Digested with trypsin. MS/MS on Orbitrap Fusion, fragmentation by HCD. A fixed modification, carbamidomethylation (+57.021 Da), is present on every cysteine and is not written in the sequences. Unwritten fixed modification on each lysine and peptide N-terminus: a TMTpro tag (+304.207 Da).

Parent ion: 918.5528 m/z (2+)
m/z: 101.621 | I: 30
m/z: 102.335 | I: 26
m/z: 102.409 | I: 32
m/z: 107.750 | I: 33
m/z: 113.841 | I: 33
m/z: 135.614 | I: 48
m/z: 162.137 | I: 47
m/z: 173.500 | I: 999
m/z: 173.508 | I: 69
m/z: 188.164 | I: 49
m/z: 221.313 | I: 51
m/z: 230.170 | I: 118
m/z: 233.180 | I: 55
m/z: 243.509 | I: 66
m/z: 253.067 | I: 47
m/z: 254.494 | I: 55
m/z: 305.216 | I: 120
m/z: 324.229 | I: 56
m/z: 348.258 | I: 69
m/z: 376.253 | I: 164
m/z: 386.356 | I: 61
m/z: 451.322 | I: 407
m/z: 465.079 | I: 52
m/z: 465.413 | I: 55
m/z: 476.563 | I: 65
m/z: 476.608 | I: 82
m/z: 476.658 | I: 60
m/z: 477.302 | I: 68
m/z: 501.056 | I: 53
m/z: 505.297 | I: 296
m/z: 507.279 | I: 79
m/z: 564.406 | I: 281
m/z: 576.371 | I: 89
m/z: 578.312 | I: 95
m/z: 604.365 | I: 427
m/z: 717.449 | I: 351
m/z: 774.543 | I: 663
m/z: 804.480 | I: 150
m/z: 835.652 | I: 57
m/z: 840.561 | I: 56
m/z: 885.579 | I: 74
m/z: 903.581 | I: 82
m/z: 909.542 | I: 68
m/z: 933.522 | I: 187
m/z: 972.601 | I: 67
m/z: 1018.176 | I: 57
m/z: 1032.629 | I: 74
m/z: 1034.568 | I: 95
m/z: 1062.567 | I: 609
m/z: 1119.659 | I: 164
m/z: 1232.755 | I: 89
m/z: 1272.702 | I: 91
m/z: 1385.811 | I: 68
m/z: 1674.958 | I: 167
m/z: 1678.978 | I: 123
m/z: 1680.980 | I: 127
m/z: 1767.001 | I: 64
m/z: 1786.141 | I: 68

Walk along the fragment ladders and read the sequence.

At charge 2+, a precursor m/z of 918.5528 gives a neutral mass of 1835.091 Da.

y series, reading in from the C-terminus, initial value water plus a proton (19.018):
y1 451.322: +432.304 = K(+304.21)
y2 564.406: +113.084 = L/I
y4 774.543: +210.137 = maybe L/I + P; order not shown
y5 903.581: +129.038 = E
y6 1032.629: +129.048 = E
y7 1119.659: +87.030 = S
y8 1232.755: +113.096 = L/I
Remainder from the last y ion to MH+: 603.34 = a gap (residues unknown)

We read the b series from the N-terminus, starting from a proton (1.007):
b1 376.253: +375.246 = A with the terminal +304.21
b2 505.297: +129.044 = E
b3 604.365: +99.068 = V
b4 717.449: +113.084 = L/I
b5 804.480: +87.031 = S
b6 933.522: +129.042 = E
b7 1062.567: +129.045 = E
b9 1272.702: +210.135 = maybe L/I + P; order not shown
MH+ - H2O - last b ion: 545.39 = maybe K(+304.21) + L/I; order not shown

Sequence with mass gaps: AEVLSEE{210.135}LK. Mass does not tell L from I, so L stands for either.

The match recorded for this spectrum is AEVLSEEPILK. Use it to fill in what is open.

The gap of 210.135 is PI, calculated 210.137.
Peptide mass: 1835.090 Da (calculated).

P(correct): 0.99
Labelled peaks: cleaved tag 305.216, internal-PIL 324.229, a1 348.258, b1 376.253, y1 451.322, a2 477.302, b2 505.297, y2 564.406, a3 576.371, b3 604.365, b4 717.449, y4 774.543, b5 804.480, y5-H2O 885.579, y5 903.581, prec-H2O^2 909.542, b6 933.522, y6 1032.629, a7 1034.568, b7 1062.567, y7 1119.659, y8 1232.755, b9 1272.702